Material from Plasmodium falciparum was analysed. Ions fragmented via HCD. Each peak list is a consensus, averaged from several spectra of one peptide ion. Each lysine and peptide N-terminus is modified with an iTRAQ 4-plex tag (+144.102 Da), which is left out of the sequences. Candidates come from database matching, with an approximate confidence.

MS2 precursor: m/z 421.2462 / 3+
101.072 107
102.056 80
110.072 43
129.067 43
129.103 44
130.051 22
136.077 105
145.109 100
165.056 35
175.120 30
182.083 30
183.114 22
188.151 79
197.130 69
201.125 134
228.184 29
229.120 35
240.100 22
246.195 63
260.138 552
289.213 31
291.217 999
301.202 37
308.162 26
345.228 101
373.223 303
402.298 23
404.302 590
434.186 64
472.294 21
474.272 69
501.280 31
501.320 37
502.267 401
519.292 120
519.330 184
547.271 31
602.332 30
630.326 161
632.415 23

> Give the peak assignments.
101.07 (immonium Q), 102.06 (immonium E), 145.11 (intact tag), 201.13 (int LD-28), 229.12 (int LD), 260.14 (b1), 291.22 (y1), 345.23 (a2), 373.22 (b2), 404.30 (y2), 474.27 (a3), 501.32 (y3-18), 502.27 (b3), 519.33 (y3), 602.33 (a4), 630.33 (b4), 632.42 (y4)

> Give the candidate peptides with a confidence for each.
DIEQLDIK [0.99]

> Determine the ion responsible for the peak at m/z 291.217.
m/z 291.217 is y1: the last residue (K), charge 1+.

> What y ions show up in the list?
y1, y2, y3 and y4.